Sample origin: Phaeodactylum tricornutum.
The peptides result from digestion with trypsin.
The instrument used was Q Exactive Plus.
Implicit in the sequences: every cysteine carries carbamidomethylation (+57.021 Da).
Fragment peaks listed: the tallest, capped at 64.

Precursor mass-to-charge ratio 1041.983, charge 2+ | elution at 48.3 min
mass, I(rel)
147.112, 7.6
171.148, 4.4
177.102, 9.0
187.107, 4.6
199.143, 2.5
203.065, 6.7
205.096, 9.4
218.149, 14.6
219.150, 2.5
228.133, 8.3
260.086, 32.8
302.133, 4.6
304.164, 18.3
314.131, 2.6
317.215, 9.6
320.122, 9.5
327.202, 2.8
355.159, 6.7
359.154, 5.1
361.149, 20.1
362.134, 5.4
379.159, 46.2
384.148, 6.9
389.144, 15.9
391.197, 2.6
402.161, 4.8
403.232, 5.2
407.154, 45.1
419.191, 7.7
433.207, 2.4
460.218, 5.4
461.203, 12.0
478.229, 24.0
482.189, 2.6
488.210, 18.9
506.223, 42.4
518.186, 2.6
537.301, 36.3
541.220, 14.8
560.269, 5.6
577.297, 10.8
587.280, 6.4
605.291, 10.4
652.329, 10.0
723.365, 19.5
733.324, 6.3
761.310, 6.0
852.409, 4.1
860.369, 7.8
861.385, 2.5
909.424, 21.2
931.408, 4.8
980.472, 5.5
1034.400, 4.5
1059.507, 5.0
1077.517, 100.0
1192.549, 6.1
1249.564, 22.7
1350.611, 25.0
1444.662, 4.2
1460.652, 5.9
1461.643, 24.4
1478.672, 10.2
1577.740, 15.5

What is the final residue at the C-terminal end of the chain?
Lysine, symbol K.

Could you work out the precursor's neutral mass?
With 1.00728 as the proton mass, (m/z − 1.00728) × 2 = 2081.951 Da.

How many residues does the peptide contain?
Peptide length = 21 residues.

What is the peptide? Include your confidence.
SDGFVVQTGDPAGEADGYVAK - 0.99

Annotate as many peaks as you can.
147.112 (y1), 171.148 (int. VV-CO), 177.102 (int. GF-CO), 199.143 (int. VV), 203.065 (b2), 205.096 (int. GF), 218.149 (y2), 219.150 (y2 isotope), 228.133 (int. VQ), 260.086 (b3), 304.164 (int. GFV), 317.215 (y3), 320.122 (int. DGF), 327.202 (int. VVQ), 355.159 (int. PAGE), 379.159 (a4), 389.144 (b4-H2O), 391.197 (int. GYVA), 402.161 (int. QTGD), 403.232 (int. GFVV), 407.154 (b4), 419.191 (int. DGFV), 478.229 (a5), 488.210 (b5-H2O), 506.223 (b5), 537.301 (y5), 541.220 (int. PAGEAD), 577.297 (a6), 587.280 (b6-H2O), 605.291 (b6), 652.329 (y6), 723.365 (y7), 852.409 (y8), 909.424 (y9), 980.472 (y10), 1059.507 (y11-H2O), 1077.517 (y11), 1192.549 (y12), 1249.564 (y13), 1350.611 (y14), 1460.652 (y15-H2O), 1461.643 (y15-NH3), 1478.672 (y15), 1577.740 (y16)